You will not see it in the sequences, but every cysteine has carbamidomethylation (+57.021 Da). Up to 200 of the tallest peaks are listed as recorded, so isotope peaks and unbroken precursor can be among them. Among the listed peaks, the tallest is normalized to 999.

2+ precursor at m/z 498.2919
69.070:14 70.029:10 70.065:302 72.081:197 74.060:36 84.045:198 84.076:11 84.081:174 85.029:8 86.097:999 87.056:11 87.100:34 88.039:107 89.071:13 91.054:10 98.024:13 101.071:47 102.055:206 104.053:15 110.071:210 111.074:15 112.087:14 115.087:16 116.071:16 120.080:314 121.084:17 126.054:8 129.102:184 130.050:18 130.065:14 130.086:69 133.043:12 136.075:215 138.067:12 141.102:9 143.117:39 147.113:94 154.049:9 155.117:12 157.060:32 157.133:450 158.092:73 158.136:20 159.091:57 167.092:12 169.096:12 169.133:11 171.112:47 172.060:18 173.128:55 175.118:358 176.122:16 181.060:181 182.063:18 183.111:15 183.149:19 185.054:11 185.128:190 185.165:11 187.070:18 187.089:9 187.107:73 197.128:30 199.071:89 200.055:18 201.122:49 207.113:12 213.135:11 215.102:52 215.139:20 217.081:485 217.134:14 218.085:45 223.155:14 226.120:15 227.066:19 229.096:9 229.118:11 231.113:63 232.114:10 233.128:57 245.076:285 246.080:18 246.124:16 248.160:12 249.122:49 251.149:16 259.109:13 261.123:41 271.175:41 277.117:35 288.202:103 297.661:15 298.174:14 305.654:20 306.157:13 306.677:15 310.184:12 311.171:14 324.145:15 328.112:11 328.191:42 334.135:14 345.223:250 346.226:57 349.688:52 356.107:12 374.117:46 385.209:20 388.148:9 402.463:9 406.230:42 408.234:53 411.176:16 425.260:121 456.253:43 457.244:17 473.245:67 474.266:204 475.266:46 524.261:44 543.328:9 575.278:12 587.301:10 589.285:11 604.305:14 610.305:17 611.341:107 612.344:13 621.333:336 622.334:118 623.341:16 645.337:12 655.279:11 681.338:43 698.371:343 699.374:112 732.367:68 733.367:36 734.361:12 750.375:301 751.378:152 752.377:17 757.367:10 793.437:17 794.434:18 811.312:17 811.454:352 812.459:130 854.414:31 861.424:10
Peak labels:
* 175.12 = y1 +R
* 288.20 = y2 +I
* 425.26 = y3 +H
* 611.34 = y4 +W
* 698.37 = y5 +S
* 349.69 = y5(2+)
* 811.45 = y6 +L
* 406.23 = y6(2+)
* 185.13 = b2 +AI
* 158.09 = y1-NH3
* 271.18 = y2-NH3
* 408.23 = y3-NH3
* 297.66 = y4-NH3(2+)
* 681.34 = y5-NH3
* 793.44 = y6-H2O
* 794.43 = y6-NH3
* 157.13 = a2
* 411.18 = int SWH
* 524.26 = int LSWH
* 86.10 = Imm-L/I
* 110.07 = Imm-H
* 112.09 = Imm-R-NH3
* 159.09 = Imm-W
* 87.10 = Imm-L/I M+1
* 111.07 = Imm-H M+1
* 158.14 = a2 M+1
* 176.12 = y1 M+1
* 612.34 = y4 M+1
* 699.37 = y5 M+1
* 812.46 = y6 M+1
Leading candidate: AILSWHIR
Confidence in the match: confident
Chemical formula: C47H74N14O10
Monoisotopic mass: 994.5712 Da
Mass error: -2.0 ppm
Bond coverage: 6 of 7
Protein's organism: Mytilus edulis
Precursor neutral mass: 994.569 Da

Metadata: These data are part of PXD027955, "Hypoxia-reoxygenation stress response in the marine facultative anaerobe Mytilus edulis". Taxon: Mytilus edulis. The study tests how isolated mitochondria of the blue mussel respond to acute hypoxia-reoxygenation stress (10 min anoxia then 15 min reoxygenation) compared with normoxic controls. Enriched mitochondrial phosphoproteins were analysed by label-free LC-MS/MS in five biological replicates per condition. Protease used: trypsin. Analysis was carried out on Q Exactive.